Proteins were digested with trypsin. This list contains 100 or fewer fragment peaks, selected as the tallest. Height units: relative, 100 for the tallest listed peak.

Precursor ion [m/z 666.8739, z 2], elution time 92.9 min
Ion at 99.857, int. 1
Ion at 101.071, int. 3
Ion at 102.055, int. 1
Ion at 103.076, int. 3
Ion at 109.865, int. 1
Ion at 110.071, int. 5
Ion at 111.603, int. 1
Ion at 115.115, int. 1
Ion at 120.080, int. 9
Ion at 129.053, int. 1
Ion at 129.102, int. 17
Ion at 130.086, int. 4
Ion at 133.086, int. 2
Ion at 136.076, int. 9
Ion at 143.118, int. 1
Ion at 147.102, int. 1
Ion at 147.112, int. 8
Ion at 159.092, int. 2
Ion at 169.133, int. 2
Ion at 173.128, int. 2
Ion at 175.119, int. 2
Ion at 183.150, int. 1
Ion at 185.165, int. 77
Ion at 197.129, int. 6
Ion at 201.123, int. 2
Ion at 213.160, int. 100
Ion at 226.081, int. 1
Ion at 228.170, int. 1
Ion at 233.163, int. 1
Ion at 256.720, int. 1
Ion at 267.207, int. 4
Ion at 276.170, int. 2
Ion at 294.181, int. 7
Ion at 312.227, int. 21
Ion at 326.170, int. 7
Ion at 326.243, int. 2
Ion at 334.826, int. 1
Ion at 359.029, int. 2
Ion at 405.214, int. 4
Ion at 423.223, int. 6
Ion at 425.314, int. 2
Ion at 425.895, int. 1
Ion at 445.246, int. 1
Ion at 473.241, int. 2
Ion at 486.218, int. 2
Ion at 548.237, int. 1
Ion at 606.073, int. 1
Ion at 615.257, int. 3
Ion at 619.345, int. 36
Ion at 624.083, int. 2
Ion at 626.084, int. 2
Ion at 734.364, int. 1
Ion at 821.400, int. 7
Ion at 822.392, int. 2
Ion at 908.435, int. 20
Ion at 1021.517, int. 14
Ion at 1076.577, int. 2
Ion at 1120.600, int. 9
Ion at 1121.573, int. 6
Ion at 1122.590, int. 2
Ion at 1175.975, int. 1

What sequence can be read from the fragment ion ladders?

Charge 2+ and m/z 666.8739 put the neutral mass of the precursor at 1331.733 Da.

y ions in order from the C-terminus, measured from water plus a proton (19.018):
y1 147.112: +128.094 = K
y2 294.181: +147.069 = F
y3 423.223: +129.042 = E
y5 619.345: +196.122 = a gap that could be P + V
y6 734.364: +115.019 = D
y7 821.400: +87.036 = S
y8 908.435: +87.035 = S
y9 1021.517: +113.082 = L/I
MH+ minus the last y ion: 311.22 = unidentified residues

Stepping through the b ions from the N-terminus, beginning from a proton (1.007):
b2 213.160: +212.153 = a gap that could be L/I + V
b3 312.227: +99.067 = V
b4 425.314: +113.087 = L/I

Partial sequence: <212.153>VLSSD<196.122>EFK. Each L may be isoleucine.

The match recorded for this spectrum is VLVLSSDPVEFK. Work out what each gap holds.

VL weighs 212.152, for the gap of 212.153.
PV weighs 196.121, for the gap of 196.122.
The whole peptide comes to 1331.734 Da, against 1331.733 measured.

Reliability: 0.99
Peak labels: {"imm E": 102.055, "imm F": 120.080, "y1-H2O+": 129.102, "y1-NH3+": 130.086, "y1+": 147.112, "internal PV-CO": 169.133, "internal LS-CO": 173.128, "a2+": 185.165, "internal PV": 197.129, "internal LS": 201.123, "b2+": 213.160, "y2-H2O+": 276.170, "y2+": 294.181, "b3+": 312.227, "internal PVE": 326.170, "internal LVL": 326.243, "y3-H2O+": 405.214, "y3+": 423.223, "b4+": 425.314, "internal PVEF": 473.241, "y5+": 619.345, "y6+": 734.364, "y7+": 821.400, "y8+": 908.435, "y9+": 1021.517}